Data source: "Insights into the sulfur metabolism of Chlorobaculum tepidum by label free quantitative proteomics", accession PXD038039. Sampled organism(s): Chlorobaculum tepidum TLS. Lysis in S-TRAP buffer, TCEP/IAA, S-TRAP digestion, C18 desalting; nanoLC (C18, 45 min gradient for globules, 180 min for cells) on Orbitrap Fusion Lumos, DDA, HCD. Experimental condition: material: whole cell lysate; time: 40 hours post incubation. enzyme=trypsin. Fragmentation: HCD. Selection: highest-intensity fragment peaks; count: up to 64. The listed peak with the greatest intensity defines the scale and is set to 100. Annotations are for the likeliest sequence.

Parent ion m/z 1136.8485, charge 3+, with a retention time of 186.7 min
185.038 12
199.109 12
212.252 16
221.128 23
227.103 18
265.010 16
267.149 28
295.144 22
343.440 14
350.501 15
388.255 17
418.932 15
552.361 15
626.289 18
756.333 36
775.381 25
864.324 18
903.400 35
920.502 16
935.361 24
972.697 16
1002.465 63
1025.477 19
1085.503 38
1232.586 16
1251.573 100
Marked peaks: 388.255 is y(4); 775.381 is y(7); 1025.477 is y(9); 1251.573 is y(11); 626.289 is y(11)²⁺; 756.333 is b(6); 903.400 is b(7); 1002.465 is b(8); 1085.503 is b(9)-H2O; 199.109 is int(EP-CO); 227.103 is int(EP); 267.149 is int(FF-CO); 295.144 is int(FF)
Sequences that fit: {"VNFEHEFVTFSSYFFFEPESYEEEAVAK": "strong"}
Modified residues: none
Precursor mass error: +1.5 ppm
Share of listed intensity explained: 67%
Bond coverage: 7 of 27
Taxon: Chlorobaculum tepidum
Neutral mass: 3407.524 Da
Order not fixed by the main ion series: V1-E6, T9-E17, P18-E19, S20-Y21, A25-K28